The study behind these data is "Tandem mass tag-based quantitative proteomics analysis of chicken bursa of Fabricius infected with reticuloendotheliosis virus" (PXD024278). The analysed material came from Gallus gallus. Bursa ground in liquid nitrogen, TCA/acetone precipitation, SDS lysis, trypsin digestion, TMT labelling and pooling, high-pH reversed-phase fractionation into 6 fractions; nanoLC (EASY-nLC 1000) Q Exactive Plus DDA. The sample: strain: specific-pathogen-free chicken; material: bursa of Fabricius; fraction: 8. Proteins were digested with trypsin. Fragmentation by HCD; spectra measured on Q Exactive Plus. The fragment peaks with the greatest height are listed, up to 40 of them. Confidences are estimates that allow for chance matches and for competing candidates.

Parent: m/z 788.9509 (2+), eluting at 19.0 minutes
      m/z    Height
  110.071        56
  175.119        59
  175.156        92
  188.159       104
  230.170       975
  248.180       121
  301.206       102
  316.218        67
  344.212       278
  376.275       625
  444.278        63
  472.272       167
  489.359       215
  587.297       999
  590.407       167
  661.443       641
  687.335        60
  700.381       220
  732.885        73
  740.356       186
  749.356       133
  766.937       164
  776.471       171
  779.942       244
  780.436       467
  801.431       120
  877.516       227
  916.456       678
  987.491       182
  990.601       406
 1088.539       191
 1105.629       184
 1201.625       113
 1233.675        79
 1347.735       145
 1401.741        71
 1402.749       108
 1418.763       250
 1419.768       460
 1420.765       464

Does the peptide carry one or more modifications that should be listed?
Yes. Modification list: a TMT 6/10/11-plex tag on the N-terminus and a TMT 6/10/11-plex tag on K10.

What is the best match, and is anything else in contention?
[TMT6plex]-NQDLTDATLK[TMT6plex]
Certainty: 99%

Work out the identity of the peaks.
b_3 at 587.297, intact tag at 230.170, b_6 at 916.456, y_4 at 661.443, y_1 at 376.275, precursor-NH3²⁺ at 780.436, y_7 at 990.601, b_1 at 344.212, precursor-H2O²⁺ at 779.942, y_6 at 877.516, b_4 at 700.381, y_2 at 489.359, b_8 at 1088.539, y_8 at 1105.629, b_7 at 987.491, y_5 at 776.471, y_3 at 590.407, b_2 at 472.272, b_5 at 801.431, b_9 at 1201.625, a_1 at 316.218, a_2 at 444.278

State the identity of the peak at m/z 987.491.
At m/z 987.491 the ion is b_7, which denotes the first 7 residues (NQDLTDA), charge 1+.

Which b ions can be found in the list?
b1, b2, b3, b4, b5, b6, b7, b8 and b9.

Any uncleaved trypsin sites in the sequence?
There are none.